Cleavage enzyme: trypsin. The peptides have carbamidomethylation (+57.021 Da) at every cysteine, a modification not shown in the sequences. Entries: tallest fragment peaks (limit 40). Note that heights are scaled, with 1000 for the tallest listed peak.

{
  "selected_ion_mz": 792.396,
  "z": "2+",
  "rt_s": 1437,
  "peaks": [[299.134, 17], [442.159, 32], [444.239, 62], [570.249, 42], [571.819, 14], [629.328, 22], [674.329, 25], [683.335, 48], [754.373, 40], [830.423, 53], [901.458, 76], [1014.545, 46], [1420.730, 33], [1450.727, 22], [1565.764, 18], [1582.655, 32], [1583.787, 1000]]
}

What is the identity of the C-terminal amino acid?
Residue: lysine (K).

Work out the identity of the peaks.
y4 444.239, y6 674.329, y8 830.423, y9 901.458, y10 1014.545, y11(2+) 571.819, y12(2+) 629.328, y13 1420.730, b3 442.159, b4 570.249, b5 683.335, b6 754.373, a2 299.134, prec 1583.787

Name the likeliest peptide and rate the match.
YYDKLAGVTEPEAK
Posterior probability: 99%

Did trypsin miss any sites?
n = 1; after K4.

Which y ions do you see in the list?
y4, y6, y8, y9, y10, y11, y12 and y13.

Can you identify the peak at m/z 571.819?
m/z 571.819: y11(2+), the last 11 residues (KLAGVTEPEAK), charge 2+.